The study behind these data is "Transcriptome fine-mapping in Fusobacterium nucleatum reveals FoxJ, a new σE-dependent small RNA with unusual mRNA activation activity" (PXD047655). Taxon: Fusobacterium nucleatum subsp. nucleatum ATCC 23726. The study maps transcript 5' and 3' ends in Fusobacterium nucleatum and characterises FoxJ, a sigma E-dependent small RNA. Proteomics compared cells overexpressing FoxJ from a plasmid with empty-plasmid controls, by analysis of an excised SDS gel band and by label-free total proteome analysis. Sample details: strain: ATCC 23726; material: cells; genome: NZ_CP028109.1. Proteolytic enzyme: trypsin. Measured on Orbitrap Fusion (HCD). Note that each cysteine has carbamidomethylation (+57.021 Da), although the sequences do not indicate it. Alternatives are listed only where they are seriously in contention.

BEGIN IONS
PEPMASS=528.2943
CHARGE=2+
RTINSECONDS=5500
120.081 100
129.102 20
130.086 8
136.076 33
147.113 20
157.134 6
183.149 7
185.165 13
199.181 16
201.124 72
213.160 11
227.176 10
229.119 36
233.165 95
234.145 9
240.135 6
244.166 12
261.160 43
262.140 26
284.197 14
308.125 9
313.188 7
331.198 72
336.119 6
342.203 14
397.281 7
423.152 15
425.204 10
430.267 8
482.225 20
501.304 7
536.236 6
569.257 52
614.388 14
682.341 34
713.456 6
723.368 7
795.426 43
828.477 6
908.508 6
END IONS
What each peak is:
y(1) +K	147.113
y(2) +D	262.140
y(3) +Y	425.204
y(4) +G	482.225
y(5) +S	569.257
y(6) +L	682.341
y(7) +L	795.426
y(8) +L	908.508
b(2) +FL	261.160
y(1)-H2O	129.102
y(1)-NH3	130.086
a(2)	233.165
LL-CO internal	199.181
LS internal	201.124
LL internal	227.176
SGY internal	308.125
GYD internal	336.119
SGYD internal	423.152
imm(F)	120.081
imm(Y)	136.076
Putative peptide: FLLLSGYDK [very high]
Modifications: none
Error: +3.9 ppm
Bonds covered: 8 of 8
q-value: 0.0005
From protein: Threonine/alanine tRNA ligase second additional domain protein (HMPREF0397_2077, D5RFU2)
Protein's organism: Fusobacterium nucleatum
Order not fixed by the main ion series: none
Likely interfering peptide: DILVLAVPSK (2+), giving b(2) 229.119, y(2) 234.145, y(3) 331.198, b(3) 342.203, y(4) 430.267, y(5) 501.304, y(6) 614.388, y(7) 713.456